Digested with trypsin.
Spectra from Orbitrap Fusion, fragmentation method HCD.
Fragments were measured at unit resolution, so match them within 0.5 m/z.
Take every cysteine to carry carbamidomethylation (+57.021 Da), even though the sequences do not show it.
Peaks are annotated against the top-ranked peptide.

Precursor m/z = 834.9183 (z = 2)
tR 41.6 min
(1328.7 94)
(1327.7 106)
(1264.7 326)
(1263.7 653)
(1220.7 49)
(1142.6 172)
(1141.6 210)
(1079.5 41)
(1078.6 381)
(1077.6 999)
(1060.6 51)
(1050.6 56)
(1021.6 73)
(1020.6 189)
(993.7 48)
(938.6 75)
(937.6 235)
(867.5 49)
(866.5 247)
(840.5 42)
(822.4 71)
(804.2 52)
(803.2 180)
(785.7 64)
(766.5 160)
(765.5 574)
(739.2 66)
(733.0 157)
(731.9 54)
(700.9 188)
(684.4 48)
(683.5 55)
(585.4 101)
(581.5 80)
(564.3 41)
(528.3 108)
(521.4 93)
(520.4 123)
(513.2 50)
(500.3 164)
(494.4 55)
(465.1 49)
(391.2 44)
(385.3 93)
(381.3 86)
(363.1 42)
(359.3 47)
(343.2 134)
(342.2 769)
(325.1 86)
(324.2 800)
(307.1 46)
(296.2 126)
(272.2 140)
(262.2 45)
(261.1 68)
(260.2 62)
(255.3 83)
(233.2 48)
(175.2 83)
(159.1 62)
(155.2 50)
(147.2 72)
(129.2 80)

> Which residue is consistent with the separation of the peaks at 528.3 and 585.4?
The separation is 57.1, consistent with glycine (G) at residue mass 57.0.

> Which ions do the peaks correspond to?
m/z 175.2: y1
m/z 272.2: y2
m/z 385.3: y3
m/z 581.5: y5
m/z 765.5: y7
m/z 866.5: y8
m/z 937.6: y9
m/z 1141.6: y11
m/z 1327.7: y12
m/z 733.0: y13(2+)
m/z 342.2: b3
m/z 528.3: b4
m/z 585.4: b5
m/z 255.3: y2-17
m/z 564.3: y5-17
m/z 324.2: b3-18
m/z 500.3: a4
m/z 159.1: W immonium
m/z 766.5: y7+i
m/z 867.5: y8+i
m/z 938.6: y9+i
m/z 1142.6: y11+i
m/z 1328.7: y12+i

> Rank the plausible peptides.
GFHWGM(+15.99)ATPSPVLPR, probability 0.99

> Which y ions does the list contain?
y1, y2, y3, y5, y7, y8, y9, y11, y12 and y13.

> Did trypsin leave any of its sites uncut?
No missed sites.

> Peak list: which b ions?
b3, b4 and b5.